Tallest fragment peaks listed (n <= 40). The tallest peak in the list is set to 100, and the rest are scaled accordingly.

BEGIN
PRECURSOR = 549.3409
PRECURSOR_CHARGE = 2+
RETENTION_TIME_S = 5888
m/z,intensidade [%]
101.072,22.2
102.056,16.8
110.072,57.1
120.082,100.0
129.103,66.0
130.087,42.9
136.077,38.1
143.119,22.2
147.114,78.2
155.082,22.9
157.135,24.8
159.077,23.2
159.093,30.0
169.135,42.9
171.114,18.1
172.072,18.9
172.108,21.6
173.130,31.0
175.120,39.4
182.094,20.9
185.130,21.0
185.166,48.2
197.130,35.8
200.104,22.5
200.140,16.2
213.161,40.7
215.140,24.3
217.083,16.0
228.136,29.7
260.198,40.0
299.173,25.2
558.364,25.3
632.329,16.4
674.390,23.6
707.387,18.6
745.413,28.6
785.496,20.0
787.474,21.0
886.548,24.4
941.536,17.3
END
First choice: QAINIANIIK
Est. probability: 99%
Chemical formula: C49H88N14O14; Calculated mass: 1096.6604 Da; Mass error: +6.2 ppm; Bond coverage: 5 of 9; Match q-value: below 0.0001; Source protein: Chromatin structure-remodeling complex protein RSC58 (RSC58, A0A1D8PG45); Location: 416-425; Order taken from the database: Q1-A2, N4-I5, A6-I8
Peak labels: 101.072 is a_1, 129.103 is y_1-H2O, 130.087 is y_1-NH3, 147.114 is y_1, 172.108 is a_2, 182.094 is b_2-H2O, 200.104 is b_2, 260.198 is y_2, 299.173 is internal AIN, 558.364 is y_5, 707.387 is b_7-H2O, 785.496 is y_7

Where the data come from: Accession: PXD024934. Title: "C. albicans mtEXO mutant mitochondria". Derived from Candida albicans. Sample conditions: material: isolated mitochondria; extract: FASP trypsin digest. The digesting enzyme was trypsin. Instrument: LTQ Orbitrap Elite (fragmentation by HCD).